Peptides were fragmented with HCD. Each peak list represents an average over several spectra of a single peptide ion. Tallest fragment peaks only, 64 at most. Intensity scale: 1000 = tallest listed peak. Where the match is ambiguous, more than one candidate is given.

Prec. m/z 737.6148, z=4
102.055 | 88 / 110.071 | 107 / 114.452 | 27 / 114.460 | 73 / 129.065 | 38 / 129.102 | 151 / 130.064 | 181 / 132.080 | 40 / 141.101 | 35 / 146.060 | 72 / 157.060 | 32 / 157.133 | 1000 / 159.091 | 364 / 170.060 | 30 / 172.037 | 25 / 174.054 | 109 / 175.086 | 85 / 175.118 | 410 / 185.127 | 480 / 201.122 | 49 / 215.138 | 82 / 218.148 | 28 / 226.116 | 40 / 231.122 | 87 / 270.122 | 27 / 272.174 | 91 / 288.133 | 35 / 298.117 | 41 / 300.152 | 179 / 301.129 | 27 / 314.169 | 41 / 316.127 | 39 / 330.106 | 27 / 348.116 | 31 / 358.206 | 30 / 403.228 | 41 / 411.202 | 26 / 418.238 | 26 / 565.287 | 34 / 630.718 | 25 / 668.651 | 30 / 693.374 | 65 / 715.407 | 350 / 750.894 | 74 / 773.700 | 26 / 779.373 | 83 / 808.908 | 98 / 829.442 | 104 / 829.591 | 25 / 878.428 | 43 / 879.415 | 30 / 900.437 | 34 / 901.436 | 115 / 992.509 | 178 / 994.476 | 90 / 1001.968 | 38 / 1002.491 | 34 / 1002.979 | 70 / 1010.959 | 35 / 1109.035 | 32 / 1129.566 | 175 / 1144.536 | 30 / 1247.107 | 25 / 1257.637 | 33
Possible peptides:
1) ALEW(ox)LADIW(ox)W(ox)DDKKHYNPSLKDR - very high
Calculated mass: 2946.4301 Da
Backbone bonds with an ion: 11 of 22
Order not shown by the fragments: A1-L2, W4-L5, A6-D11, P18-L20, K21-D22
Assignments: 102.06: E immonium | 110.07: H immonium | 157.13: a2 | 159.09: W immonium | 175.12: y1 | 185.13: b2 | 201.12: int(SL) | 300.15: int(LAD) | 301.13: int(HY) | 314.17: b3 | 358.21: y6^2 | 418.24: y3 | 565.29: y9^2 | 693.37: y11^2 | 715.41: y6 | 750.89: y12^2 | 773.70: y18^3 | 829.44: y7 | 900.44: y14-H2O^2 | 992.51: y8 | 1001.97: y15-NH3^2 | 1129.57: y9